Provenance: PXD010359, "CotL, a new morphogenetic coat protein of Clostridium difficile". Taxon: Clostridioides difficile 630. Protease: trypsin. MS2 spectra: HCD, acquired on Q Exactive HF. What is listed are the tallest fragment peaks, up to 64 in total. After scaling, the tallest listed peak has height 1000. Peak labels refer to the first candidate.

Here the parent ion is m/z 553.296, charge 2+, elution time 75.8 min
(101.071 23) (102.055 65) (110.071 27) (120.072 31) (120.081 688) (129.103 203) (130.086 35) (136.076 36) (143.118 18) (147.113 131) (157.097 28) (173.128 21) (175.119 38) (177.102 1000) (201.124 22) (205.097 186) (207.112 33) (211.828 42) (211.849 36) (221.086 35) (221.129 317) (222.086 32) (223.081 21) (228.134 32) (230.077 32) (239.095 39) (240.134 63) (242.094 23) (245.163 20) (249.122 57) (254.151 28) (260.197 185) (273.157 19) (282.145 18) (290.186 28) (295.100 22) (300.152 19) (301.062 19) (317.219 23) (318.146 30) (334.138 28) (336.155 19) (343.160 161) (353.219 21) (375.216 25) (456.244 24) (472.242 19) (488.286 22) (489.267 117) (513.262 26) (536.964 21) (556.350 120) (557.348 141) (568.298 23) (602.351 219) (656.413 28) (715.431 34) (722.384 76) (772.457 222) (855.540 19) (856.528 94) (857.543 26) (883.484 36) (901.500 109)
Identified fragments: 147.113 is y1 | 260.197 is y2 | 489.267 is y4 | 602.351 is y5 | 715.431 is y6 | 772.457 is y7 | 901.500 is y8 | 205.097 is b2 | 334.138 is b3 | 129.103 is y1-18 | 130.086 is y1-17 | 472.242 is y4-17 | 883.484 is y8-18 | 177.102 is a2 | 228.134 is LN internal | 230.077 is ND internal | 343.160 is LND internal | 456.244 is ILND internal | 102.055 is Imm-E | 120.081 is Imm-F
Ranked matches:
1. GFEGILNDIK, secure
Formula: C50H80N12O16
Monoisotopic mass: 1104.5815 Da
Matched intensity: 66%
Backbone bonds with an ion: 7 of 9
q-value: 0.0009
Protein match: Glucokinase, ROK family (CD630_24590, Q182E6)
Position in protein: 37-46
Observed mass: 1104.577 Da
Order taken from the database: G1-F2, N7-D8